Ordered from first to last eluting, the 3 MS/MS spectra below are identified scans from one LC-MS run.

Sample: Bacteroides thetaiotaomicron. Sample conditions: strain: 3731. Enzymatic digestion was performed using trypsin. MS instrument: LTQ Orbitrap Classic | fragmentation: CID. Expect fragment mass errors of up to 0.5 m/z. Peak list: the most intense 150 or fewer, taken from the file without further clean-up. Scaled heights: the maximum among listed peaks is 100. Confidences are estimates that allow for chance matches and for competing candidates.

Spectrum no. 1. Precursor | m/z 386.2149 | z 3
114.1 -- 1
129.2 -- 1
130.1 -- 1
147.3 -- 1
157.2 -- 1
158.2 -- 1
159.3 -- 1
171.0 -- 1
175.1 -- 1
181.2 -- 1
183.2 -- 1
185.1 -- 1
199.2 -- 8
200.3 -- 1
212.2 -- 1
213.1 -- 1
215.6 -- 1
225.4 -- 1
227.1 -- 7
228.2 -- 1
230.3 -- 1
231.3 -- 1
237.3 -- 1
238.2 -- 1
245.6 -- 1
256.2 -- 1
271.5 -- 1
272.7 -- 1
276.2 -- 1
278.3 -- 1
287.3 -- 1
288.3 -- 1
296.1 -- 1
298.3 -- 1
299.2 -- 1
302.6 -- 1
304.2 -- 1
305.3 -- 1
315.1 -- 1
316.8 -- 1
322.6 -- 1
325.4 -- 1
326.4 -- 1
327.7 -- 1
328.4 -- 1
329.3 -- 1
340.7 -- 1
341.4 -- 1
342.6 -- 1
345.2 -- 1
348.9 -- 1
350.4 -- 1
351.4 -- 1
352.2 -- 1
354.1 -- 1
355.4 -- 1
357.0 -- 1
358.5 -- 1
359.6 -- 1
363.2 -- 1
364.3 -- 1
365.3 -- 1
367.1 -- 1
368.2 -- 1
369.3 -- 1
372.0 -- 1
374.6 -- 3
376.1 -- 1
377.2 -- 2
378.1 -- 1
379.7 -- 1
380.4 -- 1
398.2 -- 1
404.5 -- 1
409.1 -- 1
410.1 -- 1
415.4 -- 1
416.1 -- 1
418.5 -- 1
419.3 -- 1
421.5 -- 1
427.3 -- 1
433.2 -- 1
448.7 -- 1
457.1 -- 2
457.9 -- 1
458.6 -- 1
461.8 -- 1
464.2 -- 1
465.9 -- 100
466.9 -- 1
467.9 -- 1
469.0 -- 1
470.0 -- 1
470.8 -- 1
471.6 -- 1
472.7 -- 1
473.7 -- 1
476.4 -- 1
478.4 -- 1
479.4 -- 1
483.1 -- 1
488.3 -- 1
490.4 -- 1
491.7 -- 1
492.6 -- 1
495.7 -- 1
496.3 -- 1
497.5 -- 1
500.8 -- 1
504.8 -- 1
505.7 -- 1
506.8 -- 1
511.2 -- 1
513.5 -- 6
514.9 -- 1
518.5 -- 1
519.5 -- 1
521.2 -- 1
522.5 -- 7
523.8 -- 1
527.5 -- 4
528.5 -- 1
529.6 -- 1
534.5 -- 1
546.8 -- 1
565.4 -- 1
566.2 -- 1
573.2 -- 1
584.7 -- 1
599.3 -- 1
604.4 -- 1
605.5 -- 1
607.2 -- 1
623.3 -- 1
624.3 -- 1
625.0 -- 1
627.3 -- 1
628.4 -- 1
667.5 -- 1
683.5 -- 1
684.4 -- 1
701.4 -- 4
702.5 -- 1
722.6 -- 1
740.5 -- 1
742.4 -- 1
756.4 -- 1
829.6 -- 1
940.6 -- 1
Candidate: LITKPNGEER (0.90)
Species: Bacteroides thetaiotaomicron
Peak assignments: 199.2 a2, 227.1 b2, 465.9 y8^2+, 513.5 y9-H2O^2+, 522.5 y9^2+, 701.4 y6, 702.5 y6 isotope

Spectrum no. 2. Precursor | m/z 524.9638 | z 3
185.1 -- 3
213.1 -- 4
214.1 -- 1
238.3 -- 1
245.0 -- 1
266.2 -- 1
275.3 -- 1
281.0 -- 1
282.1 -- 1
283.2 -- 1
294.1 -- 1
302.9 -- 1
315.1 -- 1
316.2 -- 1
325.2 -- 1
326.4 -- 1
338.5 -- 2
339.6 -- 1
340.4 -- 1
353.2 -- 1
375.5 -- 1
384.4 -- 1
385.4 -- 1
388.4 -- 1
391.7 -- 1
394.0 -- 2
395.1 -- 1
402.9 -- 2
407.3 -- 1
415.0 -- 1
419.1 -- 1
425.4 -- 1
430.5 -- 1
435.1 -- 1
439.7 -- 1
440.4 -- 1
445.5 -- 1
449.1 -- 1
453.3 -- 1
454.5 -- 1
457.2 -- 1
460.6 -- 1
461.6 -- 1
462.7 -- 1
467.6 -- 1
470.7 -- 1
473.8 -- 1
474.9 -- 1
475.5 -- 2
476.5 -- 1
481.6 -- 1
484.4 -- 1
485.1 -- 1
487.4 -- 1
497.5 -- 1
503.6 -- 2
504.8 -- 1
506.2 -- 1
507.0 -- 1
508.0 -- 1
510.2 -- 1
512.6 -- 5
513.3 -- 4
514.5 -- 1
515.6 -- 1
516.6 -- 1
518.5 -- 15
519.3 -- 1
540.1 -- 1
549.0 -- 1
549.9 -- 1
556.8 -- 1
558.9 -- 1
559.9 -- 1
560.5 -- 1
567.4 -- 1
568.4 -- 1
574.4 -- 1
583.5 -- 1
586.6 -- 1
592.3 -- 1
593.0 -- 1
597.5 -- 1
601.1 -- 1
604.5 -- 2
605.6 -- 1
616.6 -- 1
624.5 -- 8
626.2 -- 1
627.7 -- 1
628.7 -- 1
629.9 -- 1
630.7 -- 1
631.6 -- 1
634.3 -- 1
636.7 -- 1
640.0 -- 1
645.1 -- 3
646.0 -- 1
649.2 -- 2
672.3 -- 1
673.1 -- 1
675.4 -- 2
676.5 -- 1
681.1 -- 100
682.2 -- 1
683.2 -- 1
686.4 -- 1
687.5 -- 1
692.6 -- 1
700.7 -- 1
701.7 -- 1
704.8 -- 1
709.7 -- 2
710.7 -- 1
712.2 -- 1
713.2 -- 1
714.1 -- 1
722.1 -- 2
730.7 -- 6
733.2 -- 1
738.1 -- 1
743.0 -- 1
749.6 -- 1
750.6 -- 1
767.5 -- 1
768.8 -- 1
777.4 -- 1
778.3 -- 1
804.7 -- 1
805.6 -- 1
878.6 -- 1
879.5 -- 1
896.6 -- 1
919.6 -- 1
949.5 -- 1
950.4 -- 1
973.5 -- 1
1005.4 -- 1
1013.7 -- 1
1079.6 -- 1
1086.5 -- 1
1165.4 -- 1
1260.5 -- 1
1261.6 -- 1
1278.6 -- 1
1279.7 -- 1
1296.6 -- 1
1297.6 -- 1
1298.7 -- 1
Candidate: IVINQGLGM(ox)AVADKK (0.90)
Species: Bacteroides thetaiotaomicron
Peak assignments: 185.1 a2, 213.1 b2, 624.5 y12^2+, 681.1 y13^2+, 730.7 y14^2+

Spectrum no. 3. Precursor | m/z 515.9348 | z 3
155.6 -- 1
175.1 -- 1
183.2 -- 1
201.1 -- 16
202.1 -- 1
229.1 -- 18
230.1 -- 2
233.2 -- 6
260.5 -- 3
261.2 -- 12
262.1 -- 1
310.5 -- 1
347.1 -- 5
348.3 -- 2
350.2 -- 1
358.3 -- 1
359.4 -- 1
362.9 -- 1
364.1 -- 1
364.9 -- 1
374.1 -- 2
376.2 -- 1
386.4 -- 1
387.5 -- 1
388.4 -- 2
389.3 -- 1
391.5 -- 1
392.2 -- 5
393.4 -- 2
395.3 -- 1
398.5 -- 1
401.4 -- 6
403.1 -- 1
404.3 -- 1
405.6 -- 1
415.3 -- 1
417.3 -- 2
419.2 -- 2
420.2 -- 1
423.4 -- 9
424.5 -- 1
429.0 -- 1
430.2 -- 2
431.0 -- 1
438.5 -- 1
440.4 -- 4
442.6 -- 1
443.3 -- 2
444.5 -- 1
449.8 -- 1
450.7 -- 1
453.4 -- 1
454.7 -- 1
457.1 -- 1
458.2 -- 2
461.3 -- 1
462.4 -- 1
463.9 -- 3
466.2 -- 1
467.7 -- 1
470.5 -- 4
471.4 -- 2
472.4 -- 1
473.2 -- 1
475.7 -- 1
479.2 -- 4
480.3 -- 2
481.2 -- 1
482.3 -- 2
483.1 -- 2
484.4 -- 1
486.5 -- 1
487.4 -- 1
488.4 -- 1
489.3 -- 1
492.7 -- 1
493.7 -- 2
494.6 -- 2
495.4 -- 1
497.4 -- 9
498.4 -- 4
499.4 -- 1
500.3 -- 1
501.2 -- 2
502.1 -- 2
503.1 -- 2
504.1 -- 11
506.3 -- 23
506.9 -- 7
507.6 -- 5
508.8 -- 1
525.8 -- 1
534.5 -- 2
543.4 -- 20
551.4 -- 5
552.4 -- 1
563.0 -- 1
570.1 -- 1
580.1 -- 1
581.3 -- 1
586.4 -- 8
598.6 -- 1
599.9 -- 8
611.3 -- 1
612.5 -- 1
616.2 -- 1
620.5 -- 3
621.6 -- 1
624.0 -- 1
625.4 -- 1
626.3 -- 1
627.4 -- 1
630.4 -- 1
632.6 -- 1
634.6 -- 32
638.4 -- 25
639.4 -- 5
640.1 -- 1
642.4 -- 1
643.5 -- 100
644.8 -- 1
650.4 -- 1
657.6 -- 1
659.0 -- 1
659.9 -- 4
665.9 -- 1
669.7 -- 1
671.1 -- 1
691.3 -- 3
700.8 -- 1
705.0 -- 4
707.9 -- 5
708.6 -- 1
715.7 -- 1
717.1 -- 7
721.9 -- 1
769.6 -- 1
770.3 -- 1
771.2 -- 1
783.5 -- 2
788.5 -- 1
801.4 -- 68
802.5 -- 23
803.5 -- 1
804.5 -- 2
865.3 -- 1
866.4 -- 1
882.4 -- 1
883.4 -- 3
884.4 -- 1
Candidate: LFSIGSHLATDQEK (0.99)
Peak assignments: 233.2 a2, 261.2 b2, 423.4 y12-H2O^3+, 463.9 b9^2+, 543.4 y10^2+, 599.9 y11^2+, 620.5 y5, 621.6 y5 isotope, 634.6 y12-H2O^2+, 643.5 y12^2+, 691.3 y6, 717.1 y13^2+